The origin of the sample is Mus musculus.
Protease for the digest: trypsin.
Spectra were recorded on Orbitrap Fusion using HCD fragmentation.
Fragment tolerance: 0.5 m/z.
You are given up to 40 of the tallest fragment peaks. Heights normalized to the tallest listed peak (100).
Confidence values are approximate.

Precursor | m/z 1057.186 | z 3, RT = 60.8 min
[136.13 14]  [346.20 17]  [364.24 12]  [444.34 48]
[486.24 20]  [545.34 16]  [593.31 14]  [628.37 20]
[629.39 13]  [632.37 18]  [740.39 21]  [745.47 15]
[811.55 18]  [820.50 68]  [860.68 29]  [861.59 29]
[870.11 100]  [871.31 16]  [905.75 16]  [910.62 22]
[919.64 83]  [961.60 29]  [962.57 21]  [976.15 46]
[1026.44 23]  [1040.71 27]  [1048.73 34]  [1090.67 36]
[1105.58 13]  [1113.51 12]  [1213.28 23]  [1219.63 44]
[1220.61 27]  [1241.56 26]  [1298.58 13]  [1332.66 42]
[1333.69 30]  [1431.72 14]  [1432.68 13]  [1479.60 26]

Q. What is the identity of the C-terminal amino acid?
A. Lysine, written K.

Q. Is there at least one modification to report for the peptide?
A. No, none to report.

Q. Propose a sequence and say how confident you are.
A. SKTHDGLSEASQGPEDVVIEETDLSTPLSK - 99%

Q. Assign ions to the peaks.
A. 444.34: y4; 545.34: y5; 632.37: y6; 745.47: y7; 860.68: y8; 961.60: y9; 1090.67: y10; 1219.63: y11; 1332.66: y12; 1431.72: y13; 1026.44: b10; 1113.51: b11; 1241.56: b12; 1298.58: b13; 820.50: b16++; 870.11: b17++; 919.64: b18++; 976.15: b19++; 1040.71: b20++; 1213.28: b23++; 811.55: b16-H2O++; 910.62: b18-H2O++; 962.57: y9 13C; 1220.61: y11 13C; 1333.69: y12 13C; 1432.68: y13 13C

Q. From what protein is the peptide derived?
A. APC membrane recruitment protein 1 (Amer1, Q7TS75), residues 93 to 122.

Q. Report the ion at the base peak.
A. The ion b17++ gives the peak at m/z 870.11; it corresponds to the first 17 residues (SKTHDGLSEASQGPEDV), charge 2+.

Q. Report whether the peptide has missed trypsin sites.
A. The sequence shows 1: after K2.